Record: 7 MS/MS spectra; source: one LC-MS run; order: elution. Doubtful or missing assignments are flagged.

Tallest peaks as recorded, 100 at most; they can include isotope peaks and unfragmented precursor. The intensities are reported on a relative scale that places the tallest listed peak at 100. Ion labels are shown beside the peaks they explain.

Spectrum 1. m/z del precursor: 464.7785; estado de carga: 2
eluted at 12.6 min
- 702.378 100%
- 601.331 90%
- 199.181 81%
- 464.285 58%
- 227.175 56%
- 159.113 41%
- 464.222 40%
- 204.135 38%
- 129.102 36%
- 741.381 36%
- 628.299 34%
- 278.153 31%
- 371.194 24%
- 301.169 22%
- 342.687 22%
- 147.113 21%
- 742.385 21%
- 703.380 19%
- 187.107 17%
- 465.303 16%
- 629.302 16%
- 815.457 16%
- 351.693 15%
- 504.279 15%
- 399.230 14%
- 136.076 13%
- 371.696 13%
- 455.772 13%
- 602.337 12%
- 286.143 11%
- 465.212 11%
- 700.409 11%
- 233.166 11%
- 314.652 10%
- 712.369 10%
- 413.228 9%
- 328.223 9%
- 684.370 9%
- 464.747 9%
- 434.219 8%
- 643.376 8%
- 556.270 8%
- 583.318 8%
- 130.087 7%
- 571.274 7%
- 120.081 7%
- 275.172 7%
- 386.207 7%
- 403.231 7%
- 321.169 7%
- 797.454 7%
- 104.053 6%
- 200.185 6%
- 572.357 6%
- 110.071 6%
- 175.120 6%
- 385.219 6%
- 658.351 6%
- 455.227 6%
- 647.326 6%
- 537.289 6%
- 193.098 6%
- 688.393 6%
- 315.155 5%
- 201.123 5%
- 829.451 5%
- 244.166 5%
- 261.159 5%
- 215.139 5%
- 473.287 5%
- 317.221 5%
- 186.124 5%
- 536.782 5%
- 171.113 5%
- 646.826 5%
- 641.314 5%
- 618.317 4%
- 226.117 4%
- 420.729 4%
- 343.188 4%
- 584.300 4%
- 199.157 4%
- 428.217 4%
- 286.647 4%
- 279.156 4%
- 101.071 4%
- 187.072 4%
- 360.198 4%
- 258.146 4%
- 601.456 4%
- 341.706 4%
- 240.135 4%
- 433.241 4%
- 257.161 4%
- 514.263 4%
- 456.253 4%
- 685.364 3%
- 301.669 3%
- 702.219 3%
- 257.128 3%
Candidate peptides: no confident match

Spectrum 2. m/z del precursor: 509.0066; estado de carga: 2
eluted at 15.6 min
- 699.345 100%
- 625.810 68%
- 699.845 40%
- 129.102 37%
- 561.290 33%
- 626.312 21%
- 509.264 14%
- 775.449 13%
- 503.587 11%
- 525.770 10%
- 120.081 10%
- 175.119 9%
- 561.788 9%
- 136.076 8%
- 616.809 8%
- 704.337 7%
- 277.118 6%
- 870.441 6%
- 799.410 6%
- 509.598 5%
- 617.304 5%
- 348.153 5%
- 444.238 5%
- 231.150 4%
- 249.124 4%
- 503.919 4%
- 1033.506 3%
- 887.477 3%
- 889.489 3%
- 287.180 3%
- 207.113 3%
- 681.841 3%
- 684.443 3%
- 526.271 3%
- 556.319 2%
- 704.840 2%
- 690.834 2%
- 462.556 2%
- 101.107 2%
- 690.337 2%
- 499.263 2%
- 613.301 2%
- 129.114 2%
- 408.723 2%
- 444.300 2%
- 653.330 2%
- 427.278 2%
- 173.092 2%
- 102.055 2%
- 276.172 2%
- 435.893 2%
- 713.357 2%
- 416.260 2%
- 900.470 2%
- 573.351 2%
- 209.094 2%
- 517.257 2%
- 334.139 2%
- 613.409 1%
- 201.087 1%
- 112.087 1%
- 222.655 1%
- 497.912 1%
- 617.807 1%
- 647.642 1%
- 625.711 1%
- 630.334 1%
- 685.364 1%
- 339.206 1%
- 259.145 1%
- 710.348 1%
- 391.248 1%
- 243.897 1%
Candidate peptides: none found

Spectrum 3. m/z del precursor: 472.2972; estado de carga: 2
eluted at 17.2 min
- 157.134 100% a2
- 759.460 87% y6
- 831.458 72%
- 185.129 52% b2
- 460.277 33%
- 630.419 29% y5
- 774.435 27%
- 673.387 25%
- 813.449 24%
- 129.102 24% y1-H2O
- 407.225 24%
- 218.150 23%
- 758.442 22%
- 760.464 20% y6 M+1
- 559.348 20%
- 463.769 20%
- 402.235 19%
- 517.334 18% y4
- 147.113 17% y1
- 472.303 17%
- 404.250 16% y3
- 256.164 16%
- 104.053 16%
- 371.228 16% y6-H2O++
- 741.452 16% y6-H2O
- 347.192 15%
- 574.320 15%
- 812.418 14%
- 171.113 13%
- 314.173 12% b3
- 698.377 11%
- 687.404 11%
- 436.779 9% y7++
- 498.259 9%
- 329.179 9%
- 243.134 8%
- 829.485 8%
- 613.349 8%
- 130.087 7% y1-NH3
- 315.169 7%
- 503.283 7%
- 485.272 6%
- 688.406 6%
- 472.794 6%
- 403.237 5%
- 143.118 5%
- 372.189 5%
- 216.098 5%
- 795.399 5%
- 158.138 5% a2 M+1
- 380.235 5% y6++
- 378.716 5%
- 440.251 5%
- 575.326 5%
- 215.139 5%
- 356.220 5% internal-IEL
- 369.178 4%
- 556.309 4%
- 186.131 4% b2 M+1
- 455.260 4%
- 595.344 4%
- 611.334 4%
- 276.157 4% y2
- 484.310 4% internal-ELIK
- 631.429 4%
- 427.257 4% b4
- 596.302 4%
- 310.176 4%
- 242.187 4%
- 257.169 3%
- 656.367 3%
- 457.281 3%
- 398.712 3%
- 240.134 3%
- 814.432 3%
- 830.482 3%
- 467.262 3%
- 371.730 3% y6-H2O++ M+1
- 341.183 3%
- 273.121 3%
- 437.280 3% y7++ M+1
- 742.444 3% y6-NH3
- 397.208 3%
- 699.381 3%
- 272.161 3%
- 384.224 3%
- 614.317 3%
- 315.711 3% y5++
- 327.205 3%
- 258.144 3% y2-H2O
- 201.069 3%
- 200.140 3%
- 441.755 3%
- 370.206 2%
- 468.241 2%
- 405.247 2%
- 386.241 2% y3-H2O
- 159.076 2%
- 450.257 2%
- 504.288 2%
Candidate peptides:
1. AIELIKEK (confidence 98%)
Calculated mass: 942.5750 Da | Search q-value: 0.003
Further peaks fit a co-eluting peptide: LGTNVIEAK (2+), giving b2 171.11, y2 218.15, b3 272.16, y3 347.19, y4 460.28, b5 485.27, y5 559.35, y6 673.39, y7 774.44, y8 831.46

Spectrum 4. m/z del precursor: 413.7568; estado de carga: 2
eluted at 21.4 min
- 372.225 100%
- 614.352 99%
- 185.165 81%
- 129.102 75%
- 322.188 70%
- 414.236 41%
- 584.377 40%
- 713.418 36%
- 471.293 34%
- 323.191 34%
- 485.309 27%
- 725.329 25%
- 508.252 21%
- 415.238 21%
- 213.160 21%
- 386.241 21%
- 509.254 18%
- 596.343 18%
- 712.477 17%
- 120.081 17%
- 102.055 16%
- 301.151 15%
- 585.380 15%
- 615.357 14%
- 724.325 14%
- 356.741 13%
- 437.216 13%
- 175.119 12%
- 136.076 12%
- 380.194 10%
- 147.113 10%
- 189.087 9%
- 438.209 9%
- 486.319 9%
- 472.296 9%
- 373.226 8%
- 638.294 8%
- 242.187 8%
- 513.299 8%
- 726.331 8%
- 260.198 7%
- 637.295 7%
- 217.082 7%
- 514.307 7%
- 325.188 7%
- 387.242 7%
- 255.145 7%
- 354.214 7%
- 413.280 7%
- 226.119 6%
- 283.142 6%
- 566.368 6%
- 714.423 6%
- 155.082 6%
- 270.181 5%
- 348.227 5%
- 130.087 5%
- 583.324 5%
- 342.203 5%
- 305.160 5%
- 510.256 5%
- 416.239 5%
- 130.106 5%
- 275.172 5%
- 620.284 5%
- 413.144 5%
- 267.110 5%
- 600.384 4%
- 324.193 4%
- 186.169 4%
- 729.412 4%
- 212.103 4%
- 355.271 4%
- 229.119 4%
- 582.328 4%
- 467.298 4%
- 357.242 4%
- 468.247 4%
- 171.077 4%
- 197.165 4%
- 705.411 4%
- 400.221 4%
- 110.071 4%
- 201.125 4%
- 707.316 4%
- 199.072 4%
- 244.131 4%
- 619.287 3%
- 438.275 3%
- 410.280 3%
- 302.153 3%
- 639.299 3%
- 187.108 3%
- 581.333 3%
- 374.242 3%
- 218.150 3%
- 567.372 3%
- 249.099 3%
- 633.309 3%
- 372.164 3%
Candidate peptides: none found

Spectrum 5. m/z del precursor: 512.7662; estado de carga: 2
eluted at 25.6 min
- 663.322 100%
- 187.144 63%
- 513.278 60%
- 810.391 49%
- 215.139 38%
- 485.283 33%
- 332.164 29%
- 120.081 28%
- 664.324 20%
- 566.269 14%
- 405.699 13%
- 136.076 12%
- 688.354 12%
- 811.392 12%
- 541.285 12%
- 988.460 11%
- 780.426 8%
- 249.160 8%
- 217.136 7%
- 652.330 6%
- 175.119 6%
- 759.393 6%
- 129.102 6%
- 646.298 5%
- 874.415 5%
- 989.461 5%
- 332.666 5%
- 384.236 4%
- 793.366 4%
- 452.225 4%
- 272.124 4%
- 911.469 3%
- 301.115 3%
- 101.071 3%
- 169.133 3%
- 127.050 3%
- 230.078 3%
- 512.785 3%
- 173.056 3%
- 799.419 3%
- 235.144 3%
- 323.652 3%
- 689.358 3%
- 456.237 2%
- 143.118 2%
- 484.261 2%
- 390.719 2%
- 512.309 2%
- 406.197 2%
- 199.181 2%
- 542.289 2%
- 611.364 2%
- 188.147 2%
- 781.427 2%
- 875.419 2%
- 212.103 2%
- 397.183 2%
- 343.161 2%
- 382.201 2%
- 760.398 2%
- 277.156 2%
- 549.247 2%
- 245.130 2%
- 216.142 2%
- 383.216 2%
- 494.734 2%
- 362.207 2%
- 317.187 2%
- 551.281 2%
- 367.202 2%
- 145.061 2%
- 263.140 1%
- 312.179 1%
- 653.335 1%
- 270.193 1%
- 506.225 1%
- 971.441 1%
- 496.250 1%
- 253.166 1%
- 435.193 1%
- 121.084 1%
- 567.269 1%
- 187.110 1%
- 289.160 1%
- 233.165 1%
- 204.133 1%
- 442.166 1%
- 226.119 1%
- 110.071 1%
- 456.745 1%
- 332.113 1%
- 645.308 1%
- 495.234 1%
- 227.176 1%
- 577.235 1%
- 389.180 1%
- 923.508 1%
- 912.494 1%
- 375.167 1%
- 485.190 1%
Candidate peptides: no reliable match

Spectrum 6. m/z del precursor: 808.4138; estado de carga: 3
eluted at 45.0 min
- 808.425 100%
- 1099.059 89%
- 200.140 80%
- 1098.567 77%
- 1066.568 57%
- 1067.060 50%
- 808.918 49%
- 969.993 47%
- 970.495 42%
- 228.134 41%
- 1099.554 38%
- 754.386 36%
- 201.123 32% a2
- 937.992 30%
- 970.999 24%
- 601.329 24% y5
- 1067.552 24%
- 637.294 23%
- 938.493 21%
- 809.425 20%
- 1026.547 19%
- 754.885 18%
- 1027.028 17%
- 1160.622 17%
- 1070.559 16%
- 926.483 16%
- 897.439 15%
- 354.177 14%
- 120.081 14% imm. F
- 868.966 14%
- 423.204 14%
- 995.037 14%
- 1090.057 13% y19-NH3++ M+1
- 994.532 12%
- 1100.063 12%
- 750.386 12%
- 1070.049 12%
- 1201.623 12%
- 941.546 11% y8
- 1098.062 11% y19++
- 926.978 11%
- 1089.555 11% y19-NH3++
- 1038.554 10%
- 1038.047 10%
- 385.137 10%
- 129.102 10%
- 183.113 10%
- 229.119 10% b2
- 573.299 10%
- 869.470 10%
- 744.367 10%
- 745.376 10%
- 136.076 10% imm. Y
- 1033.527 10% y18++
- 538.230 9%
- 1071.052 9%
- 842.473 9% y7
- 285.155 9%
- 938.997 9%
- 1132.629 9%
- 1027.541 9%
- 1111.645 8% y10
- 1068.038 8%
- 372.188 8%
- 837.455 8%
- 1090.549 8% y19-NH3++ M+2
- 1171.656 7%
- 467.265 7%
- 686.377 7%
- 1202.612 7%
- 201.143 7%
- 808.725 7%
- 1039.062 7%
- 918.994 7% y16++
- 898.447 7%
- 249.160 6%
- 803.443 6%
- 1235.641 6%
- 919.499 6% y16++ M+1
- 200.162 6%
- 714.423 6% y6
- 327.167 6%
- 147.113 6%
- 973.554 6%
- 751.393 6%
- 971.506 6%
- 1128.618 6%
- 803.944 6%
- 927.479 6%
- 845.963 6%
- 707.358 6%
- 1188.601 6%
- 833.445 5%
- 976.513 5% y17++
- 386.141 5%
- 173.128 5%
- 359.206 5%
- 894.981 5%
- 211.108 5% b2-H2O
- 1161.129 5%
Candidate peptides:
1. DIENDFSEAYKGIVQLPLESR (confidence 90%)
Calculated mass: 2422.2016 Da | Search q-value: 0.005
Further peaks fit a co-eluting peptide: NLGSISDMTRLPGALFIVDTM[Oxidation]R (3+), giving b2 228.13, b3 285.16, b4 372.19, y3 423.20, y4 538.23, y5 637.29, y6 750.39, b11 1188.60, y11 1235.64

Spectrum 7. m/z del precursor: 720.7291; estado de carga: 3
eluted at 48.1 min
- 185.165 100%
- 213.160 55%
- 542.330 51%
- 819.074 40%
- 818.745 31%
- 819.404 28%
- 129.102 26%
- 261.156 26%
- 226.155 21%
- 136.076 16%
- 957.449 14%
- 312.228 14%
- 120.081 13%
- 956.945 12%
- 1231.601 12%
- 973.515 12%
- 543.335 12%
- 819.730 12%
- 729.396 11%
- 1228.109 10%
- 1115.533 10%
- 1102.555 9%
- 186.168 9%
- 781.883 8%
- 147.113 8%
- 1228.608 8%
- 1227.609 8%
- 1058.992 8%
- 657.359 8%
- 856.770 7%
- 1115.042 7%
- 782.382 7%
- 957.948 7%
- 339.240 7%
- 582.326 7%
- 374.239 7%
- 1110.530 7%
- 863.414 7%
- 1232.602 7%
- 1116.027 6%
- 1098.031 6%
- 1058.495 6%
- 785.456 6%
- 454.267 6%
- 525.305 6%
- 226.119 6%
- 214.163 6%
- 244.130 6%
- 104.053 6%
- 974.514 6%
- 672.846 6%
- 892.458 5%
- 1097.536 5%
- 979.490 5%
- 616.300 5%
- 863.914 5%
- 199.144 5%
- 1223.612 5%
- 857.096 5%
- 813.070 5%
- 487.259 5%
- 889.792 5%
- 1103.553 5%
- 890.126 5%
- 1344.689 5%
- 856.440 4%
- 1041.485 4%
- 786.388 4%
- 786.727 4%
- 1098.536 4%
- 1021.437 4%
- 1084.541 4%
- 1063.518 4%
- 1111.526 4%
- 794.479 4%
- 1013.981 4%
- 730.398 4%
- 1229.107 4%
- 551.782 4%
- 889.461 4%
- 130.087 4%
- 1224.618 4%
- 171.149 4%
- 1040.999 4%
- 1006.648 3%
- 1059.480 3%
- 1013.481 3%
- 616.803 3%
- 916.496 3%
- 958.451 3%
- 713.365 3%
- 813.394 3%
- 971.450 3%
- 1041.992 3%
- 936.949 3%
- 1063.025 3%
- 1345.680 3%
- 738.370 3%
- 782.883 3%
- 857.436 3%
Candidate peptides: unknown
Several fragments fit a peptide of similar m/z: IVVLPKIDQFYSMIEEGMKDPAINK (4+), giving y1 147.11, b2 213.16, y2 261.16, b3 312.23, y3 374.24, y5 542.33, y6 657.36, y7 785.46, y8 916.50, y9 973.52, y10 1102.56, y11 1231.60, y12 1344.69

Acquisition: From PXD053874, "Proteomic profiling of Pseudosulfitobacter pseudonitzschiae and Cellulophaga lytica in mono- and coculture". The study's record names Cellulophaga lytica and Pseudosulfitobacter pseudonitzschiae. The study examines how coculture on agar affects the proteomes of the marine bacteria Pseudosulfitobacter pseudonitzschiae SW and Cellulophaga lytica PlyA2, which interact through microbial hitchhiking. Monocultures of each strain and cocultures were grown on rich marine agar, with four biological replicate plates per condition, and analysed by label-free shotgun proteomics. Experimental condition: material: cells from agar colonies; medium: RMAR agar (1.2% agar). The digesting enzyme was trypsin. MS/MS on Orbitrap Exploris 480, fragmentation by HCD.